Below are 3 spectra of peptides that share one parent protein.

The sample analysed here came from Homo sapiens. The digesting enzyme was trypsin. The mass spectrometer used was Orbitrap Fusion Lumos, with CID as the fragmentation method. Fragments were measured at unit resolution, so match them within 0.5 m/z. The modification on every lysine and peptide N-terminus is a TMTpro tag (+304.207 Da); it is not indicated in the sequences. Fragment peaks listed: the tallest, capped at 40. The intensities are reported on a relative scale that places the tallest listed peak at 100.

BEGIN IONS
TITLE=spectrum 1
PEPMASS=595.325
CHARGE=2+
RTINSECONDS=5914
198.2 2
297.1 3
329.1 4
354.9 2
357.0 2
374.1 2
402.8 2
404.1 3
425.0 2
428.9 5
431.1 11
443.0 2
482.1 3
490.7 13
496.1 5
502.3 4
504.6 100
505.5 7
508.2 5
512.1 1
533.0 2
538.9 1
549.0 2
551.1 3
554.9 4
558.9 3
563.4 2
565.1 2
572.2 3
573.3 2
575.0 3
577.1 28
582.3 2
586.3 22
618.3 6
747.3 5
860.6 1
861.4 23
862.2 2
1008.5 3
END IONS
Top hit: VTLENFY
Chance of being right: 99%
Annotation: 329.1 is y2, 404.1 is b1, 443.0 is y3, 572.2 is y4, 586.3 is prec-H2O++, 618.3 is b3, 747.3 is b4, 861.4 is b5, 862.2 is b5 13C, 1008.5 is b6

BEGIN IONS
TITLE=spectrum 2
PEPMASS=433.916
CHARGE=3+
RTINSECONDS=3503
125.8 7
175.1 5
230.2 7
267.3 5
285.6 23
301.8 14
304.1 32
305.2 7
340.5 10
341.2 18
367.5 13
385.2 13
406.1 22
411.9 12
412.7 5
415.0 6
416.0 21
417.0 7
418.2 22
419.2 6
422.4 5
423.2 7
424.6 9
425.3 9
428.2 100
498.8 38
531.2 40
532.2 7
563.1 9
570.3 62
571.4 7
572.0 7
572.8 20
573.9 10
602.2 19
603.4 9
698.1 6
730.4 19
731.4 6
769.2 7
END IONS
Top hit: LIAQHEER
Chance of being right: 99%
Annotation: 175.1 is y1, 285.6 is y4++, 301.8 is b3++, 304.1 is y2, 385.2 is y6++, 418.2 is b1, 419.2 is b1 13C, 425.3 is b5-H2O++, 428.2 is prec-H2O+++, 498.8 is b6++, 531.2 is b2, 532.2 is b2 13C, 563.1 is b7++, 570.3 is y4, 571.4 is y4 13C, 602.2 is b3, 603.4 is b3 13C, 698.1 is y5, 730.4 is b4, 731.4 is b4 13C, 769.2 is y6

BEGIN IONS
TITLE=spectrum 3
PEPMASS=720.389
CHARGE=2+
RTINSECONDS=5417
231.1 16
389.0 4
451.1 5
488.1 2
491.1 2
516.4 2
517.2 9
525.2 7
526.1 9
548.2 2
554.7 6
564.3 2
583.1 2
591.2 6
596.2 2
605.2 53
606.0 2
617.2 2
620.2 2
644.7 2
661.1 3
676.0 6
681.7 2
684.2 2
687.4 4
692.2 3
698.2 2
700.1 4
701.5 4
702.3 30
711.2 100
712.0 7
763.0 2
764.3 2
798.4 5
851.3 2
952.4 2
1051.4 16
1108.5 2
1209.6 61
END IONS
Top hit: QLAFSTVGTPD
Chance of being right: 99%
Annotation: 231.1 is y2, 389.0 is y4, 488.1 is y5, 711.2 is prec-H2O++, 764.3 is b4, 851.3 is b5, 952.4 is b6, 1051.4 is b7, 1108.5 is b8, 1209.6 is b9

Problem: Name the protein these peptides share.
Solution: Serine/threonine-protein kinase 38 (STK38, Q15208).

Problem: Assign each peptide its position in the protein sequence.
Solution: VTLENFY (25-31), LIAQHEER (34-41), QLAFSTVGTPD (277-287).

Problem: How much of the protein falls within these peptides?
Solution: 26 of the 465 residues, or 6%.